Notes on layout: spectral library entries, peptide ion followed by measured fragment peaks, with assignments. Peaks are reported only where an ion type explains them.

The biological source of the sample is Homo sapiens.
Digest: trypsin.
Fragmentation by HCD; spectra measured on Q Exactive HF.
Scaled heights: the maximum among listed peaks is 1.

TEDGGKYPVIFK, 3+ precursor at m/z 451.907
102.055,0.11 (immonium E);
120.081,1.00 (immonium F);
129.102,0.74 (y1-H2O);
130.086,0.21 (y1-NH3);
136.076,0.38 (immonium Y);
147.113,0.38 (y1);
169.133,0.06 (int. PV-CO);
186.123,0.13 (int. GK);
197.128,0.12 (int. PV);
203.103,0.42 (a2);
231.096,0.12 (b2);
294.181,0.31 (y2);
302.195,0.07 (y5²⁺);
310.212,0.06 (int. PVI);
407.265,0.10 (y3);
504.799,0.07 (y9²⁺);
562.315,0.07 (y10²⁺);
570.252,0.11 (b6-H2O);
603.388,0.19 (y5);
766.448,0.09 (y6)
Posterior probability: 0.99

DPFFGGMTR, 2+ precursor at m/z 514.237
120.081,1.00 (immonium F);
158.092,0.03 (y1-NH3);
175.119,0.14 (y1);
185.092,0.18 (a2);
213.087,0.13 (b2);
360.155,0.09 (b3);
521.250,0.31 (y5);
668.318,0.28 (y6);
815.386,0.14 (y7)
Posterior probability: 0.98

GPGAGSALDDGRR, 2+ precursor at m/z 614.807
127.086,0.22 (a2);
155.081,0.18 (b2);
175.119,1.00 (y1);
212.103,0.23 (b3);
255.144,0.28 (a4);
283.140,0.13 (b4);
388.246,0.54 (y3);
485.264,0.21 (y4-H2O);
503.269,0.18 (y4);
537.768,0.12 (y11²⁺);
586.294,0.12 (y12²⁺);
605.799,0.44 (precursor-H2O²⁺);
726.341,0.13 (b9);
1054.494,0.14 (b12)
Posterior probability: 0.99

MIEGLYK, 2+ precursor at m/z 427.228
102.055,0.09 (immonium E);
104.053,0.47 (immonium M);
129.102,0.61 (y1-H2O);
130.087,0.31 (y1-NH3);
136.076,0.57 (immonium Y);
147.113,0.46 (y1);
217.137,1.00 (a2);
245.131,0.07 (b2);
300.155,0.21 (int. IEG);
310.176,0.33 (y2);
480.284,0.18 (y4);
544.286,0.56 (b5);
591.315,0.17 (y5-H2O);
609.326,0.50 (y5);
722.409,0.22 (y6)
Posterior probability: 0.98